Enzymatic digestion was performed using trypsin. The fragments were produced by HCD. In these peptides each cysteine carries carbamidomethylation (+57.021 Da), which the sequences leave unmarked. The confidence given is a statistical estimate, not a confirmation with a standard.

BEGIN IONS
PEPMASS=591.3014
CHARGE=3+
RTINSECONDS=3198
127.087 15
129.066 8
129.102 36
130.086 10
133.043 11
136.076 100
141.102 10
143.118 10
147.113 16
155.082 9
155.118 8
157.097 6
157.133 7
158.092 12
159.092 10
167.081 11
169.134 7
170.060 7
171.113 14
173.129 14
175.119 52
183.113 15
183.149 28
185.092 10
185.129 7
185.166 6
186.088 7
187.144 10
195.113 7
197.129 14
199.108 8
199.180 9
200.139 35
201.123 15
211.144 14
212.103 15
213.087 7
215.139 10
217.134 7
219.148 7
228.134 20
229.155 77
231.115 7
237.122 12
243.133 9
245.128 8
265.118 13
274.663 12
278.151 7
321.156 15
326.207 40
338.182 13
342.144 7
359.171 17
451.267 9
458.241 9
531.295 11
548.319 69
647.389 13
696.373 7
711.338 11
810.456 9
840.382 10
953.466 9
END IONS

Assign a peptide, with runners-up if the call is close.
NPFVVCGSTYVPIYR (confident, 99%)

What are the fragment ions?
133.043 imm. C(cam); 136.076 imm. Y; 158.092 y1-NH3; 175.119 y1; 212.103 b2; 274.663 y4²⁺; 321.156 y2-NH3; 338.182 y2; 342.144 b3-NH3; 359.171 b3; 451.267 y3; 458.241 b4; 531.295 y4-NH3; 548.319 y4; 647.389 y5; 810.456 y6

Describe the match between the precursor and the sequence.
Theory gives m/z 591.2994; the error is then +3.4 ppm.

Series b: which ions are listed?
b2, b3 and b4.

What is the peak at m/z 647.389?
For m/z 647.389, the assignment is y5: the last 5 residues (VPIYR), charge 1+.

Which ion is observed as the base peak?
The annotation at m/z 136.076 is imm. Y, which stands for the immonium ion of tyrosine.